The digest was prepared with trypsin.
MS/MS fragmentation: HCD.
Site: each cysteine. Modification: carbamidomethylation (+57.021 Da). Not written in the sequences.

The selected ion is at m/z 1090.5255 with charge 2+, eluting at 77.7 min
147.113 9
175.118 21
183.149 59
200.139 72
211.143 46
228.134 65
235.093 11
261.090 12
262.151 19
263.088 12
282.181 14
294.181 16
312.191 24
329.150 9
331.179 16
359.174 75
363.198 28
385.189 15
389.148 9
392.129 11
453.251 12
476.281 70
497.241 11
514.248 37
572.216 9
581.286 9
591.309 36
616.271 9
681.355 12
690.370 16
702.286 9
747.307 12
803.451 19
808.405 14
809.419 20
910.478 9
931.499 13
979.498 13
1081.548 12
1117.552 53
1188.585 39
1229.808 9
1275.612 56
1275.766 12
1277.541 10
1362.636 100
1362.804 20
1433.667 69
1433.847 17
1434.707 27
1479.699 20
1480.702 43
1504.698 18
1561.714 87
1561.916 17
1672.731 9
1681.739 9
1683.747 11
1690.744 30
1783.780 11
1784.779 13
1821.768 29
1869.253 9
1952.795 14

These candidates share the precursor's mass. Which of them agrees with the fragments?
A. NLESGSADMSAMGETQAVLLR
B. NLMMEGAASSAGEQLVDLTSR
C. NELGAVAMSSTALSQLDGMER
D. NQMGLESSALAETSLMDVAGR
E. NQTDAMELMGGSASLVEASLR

Option B. Matched b and y ions stand at 2 for A, 10 for B, 1 for C, 1 for D and 1 for E.

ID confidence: 0.99
Fragment annotation:
175.118 y_1
262.151 y_2
363.198 y_3
476.281 y_4
591.309 y_5
690.370 y_6
803.451 y_7
228.134 b_2
359.174 b_3
747.307 b_7
200.139 a_2
331.179 a_3
389.148 MEGA internal
392.129 MME internal